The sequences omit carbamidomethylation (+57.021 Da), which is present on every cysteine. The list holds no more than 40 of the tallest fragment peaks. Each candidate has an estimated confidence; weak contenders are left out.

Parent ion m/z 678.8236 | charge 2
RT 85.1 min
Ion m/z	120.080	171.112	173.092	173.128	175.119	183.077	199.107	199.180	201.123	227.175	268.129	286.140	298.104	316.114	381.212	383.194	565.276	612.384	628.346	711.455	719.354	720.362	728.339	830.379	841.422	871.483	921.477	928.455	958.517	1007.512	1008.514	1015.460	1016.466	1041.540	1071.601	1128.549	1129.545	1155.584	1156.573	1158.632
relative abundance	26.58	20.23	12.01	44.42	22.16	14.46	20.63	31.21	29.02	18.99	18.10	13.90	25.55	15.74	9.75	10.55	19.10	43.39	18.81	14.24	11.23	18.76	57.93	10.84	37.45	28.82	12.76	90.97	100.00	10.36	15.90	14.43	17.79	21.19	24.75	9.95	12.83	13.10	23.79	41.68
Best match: EADLSLYNEFR
Match confidence: 99%
Error: -2.3 ppm
Species: Homo sapiens
Observed mass: 1355.633 Da
Fragment ions:
175.12 y_1
565.28 y_4
728.34 y_5
841.42 y_6
928.46 y_7
1041.54 y_8
1156.57 y_9
316.11 b_3
183.08 b_2-H2O
298.10 b_3-H2O
173.09 a_2
120.08 F immonium

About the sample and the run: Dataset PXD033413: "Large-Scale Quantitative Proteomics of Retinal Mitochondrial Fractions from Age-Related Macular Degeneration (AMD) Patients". This sample is of Homo sapiens origin. Conditions of this sample: material: retinal pigment epithelium, organelle-enriched fraction; clinical group: no AMD (Minnesota Grading System stage 1). Enzyme: trypsin. The peptides were measured on Orbitrap Fusion Lumos.